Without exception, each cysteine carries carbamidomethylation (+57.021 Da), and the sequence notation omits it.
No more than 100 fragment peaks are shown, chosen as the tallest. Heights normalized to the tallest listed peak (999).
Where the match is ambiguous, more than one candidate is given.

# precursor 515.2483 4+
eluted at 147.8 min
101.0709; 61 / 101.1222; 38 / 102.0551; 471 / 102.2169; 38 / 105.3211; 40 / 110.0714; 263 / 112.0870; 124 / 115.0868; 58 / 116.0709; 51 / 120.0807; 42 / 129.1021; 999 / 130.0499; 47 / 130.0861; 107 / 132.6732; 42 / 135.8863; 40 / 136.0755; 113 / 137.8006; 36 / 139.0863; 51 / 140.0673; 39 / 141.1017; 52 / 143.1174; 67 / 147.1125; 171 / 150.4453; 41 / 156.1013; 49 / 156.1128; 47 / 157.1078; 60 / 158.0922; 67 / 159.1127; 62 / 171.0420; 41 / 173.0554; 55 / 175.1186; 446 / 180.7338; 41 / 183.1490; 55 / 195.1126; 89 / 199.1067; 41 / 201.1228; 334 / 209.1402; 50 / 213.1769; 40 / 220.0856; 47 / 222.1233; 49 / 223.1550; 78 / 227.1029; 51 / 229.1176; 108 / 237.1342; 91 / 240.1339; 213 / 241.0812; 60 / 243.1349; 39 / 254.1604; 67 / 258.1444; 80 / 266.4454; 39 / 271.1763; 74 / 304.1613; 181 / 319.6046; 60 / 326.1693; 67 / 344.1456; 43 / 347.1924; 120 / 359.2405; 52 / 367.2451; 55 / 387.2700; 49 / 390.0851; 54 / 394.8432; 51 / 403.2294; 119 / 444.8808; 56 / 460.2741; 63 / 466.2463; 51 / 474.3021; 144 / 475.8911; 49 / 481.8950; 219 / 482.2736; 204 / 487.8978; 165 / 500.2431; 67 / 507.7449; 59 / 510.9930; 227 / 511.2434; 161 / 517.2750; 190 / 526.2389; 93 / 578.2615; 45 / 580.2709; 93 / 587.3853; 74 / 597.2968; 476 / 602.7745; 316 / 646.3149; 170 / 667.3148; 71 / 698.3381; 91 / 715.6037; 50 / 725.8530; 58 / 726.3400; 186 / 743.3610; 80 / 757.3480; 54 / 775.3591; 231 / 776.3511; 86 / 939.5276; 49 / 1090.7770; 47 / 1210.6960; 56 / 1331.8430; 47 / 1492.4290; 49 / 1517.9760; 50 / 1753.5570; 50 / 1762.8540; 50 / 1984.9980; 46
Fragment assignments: 102.0551 = immonium E; 112.0870 = immonium R-NH3; 157.1078 = y(1)-H2O; 158.0922 = y(1)-NH3; 175.1186 = y(1); 237.1342 = b(2)-NH3; 254.1604 = b(2); 304.1613 = y(2); 326.1693 = int. PLD; 344.1456 = int. LDD; 367.2451 = b(3); 403.2294 = y(3); 444.8808 = y(11)+++; 482.2736 = b(4); 487.8978 = y(12)+++; 500.2431 = y(4)-NH3; 507.7449 = y(8)-H2O++; 510.9930 = prec-NH3++++; 511.2434 = prec-NH3++++ isotope; 517.2750 = y(4); 526.2389 = y(13)+++; 578.2615 = b(10)++; 580.2709 = b(5)-NH3; 597.2968 = b(5); 602.7745 = y(10)++; 646.3149 = y(5); 698.3381 = int. PLDDEK; 726.3400 = b(6); 757.3480 = y(6)-H2O; 775.3591 = y(6)
Candidate: RPLDDEKGDEKEENVER (very high)
Elemental formula: C83H136N26O35 | Calculated monoisotopic mass: 2056.9661 Da | Precursor error: -1.0 ppm | Explained intensity: 44% | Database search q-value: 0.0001 | Protein match: Bm8969, isoform a (Bm8969, A0A4E9FW98) | Protein's organism: Brugia malayi | Observed mass: 2056.964 Da | Residues the ladder does not order: R1-P2, G8-E10

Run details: Species sampled: Brugia malayi. Conditions of this sample: material: whole worms; time: adult male; treatment: PNGase F deglycosylation in 18O water; extract: total tryptic peptides (no enrichment). The protease used was trypsin. Acquired on Q Exactive.